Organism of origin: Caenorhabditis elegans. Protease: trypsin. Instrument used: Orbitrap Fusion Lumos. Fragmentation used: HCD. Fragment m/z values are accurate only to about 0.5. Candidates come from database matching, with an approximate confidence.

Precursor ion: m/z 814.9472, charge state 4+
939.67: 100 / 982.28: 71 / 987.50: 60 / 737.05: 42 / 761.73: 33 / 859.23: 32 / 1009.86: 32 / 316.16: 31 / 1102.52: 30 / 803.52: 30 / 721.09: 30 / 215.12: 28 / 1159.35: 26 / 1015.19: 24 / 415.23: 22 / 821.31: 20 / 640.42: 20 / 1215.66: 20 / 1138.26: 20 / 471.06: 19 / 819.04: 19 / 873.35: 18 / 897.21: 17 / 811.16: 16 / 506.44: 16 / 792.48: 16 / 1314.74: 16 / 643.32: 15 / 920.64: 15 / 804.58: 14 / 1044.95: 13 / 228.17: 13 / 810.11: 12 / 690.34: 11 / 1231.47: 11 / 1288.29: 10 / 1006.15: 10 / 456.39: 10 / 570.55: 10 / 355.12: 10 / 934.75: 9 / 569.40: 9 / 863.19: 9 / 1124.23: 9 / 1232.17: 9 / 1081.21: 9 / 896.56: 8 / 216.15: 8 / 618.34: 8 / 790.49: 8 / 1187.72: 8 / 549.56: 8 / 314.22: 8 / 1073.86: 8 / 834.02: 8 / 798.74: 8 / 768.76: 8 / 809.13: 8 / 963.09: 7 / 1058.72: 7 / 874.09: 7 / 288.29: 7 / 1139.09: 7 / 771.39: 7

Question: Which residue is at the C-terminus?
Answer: Arginine (R).

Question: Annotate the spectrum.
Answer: 456.39: y4, 569.40: y5 +L, 640.42: y6 +A, 803.52: y7 +Y, 471.06: y8^2+ +H, 506.44: y9^2+ +A, 1009.86: y16^2+, 1044.95: y17^2+ +A, 721.09: y18^3+ +A, 1138.26: y19^2+ +D, 1187.72: y20^2+ +V, 1231.47: y21^2+ +S, 821.31: y21^3+, 859.23: y22^3+ +I, 982.28: y26^3+, 1015.19: y27^3+ +V, 215.12: b2 +TL, 314.22: b3 +V, 570.55: b6 +KGA, 549.56: b11^2+, 1159.35: b21^2+, 819.04: b22^3+ +H, 873.35: b23^3+ +Y, 934.75: b25^3+ +AL, 228.17: y2-H2O, 804.58: y7 isotope

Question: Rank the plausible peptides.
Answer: TLVKGAIISVDAAPFRQWYEAHYALPLAR, probability 0.99

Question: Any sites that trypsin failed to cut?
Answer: Number missed: 2, directly after K4 and R16.

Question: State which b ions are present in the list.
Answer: b2, b3, b6, b11, b21, b22, b23 and b25.

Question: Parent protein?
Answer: Small ribosomal subunit protein eS8 (rps-8, P48156), residues 95 to 123.

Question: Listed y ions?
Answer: y4, y5, y6, y7, y8, y9, y16, y17, y18, y19, y20, y21, y22, y26 and y27.